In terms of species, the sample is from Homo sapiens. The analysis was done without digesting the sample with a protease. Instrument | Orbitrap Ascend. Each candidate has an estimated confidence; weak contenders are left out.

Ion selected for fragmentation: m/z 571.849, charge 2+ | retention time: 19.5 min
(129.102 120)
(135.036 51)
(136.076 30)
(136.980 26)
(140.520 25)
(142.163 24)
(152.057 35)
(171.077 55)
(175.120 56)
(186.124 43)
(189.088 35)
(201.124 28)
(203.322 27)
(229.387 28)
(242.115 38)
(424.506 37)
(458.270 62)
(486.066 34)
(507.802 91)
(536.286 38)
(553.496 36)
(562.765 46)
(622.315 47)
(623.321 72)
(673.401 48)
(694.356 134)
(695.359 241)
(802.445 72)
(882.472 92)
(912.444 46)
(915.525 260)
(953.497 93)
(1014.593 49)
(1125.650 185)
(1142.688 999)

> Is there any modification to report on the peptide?
Nope.

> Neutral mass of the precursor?
The neutral mass is 1141.683 Da, from (m/z − 1.00728) × 2.

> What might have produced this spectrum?
KVIEKQLER
Probability: 0.99

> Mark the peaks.
| m/z | ion |
|---|---|
| 175.120 | y1 |
| 458.270 | y7++ |
| 507.802 | y8++ |
| 673.401 | y5 |
| 802.445 | y6 |
| 915.525 | y7 |
| 1014.593 | y8 |
| 1142.688 | prec |

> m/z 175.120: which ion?
For m/z 175.120, the assignment is y1: the last residue (R), charge 1+.

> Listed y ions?
y1, y5, y6, y7 and y8.

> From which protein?
STING ER exit protein (STEEP1, Q9H5V9), residues 183 to 191.